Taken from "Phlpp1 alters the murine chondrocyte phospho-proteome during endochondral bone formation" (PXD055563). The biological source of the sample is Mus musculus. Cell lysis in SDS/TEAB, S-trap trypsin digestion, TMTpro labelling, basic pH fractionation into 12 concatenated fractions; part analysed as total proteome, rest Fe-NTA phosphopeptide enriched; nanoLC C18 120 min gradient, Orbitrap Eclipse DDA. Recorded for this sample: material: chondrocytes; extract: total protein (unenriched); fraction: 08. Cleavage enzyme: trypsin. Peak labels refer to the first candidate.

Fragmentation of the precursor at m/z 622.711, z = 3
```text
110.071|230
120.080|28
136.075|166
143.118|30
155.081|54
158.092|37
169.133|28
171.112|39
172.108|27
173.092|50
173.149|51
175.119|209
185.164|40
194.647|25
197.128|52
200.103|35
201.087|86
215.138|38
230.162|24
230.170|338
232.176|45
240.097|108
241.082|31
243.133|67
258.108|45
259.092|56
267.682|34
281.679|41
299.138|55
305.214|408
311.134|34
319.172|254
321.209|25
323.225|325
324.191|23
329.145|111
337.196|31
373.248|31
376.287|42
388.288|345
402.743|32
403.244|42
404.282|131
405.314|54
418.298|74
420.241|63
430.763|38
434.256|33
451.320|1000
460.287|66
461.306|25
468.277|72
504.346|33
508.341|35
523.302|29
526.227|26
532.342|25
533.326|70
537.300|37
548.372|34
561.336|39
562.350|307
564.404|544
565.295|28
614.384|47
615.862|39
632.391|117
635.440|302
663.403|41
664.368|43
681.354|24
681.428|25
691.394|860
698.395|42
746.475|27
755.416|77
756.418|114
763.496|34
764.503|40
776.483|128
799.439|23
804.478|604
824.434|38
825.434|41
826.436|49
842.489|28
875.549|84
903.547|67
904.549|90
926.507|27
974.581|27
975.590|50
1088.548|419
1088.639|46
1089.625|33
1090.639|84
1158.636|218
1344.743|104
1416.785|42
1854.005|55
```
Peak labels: 451.320 [y1], 691.394 [b3], 804.478 [b4], 564.404 [y2], 305.214 [cleaved tag], 562.350 [b2], 635.440 [y3], 776.483 [a4], 329.145 [internal AEQ], 875.549 [a5], 903.547 [b5], 405.314 [a1], 1416.785 [y10-NH3], 663.403 [a3], 281.679 [b2++], 763.496 [y4], 311.134 [internal AEQ-H2O], 402.743 [b4++], 337.196 [b3-H2O++], 974.581 [b6], 746.475 [y4-NH3]
Peptide call: K[TMTpro]EELVAEQALK[TMTpro] 70% / K[TMTpro]EELVAEQAIK[TMTpro] 30%
I/L variants: identical fragment masses.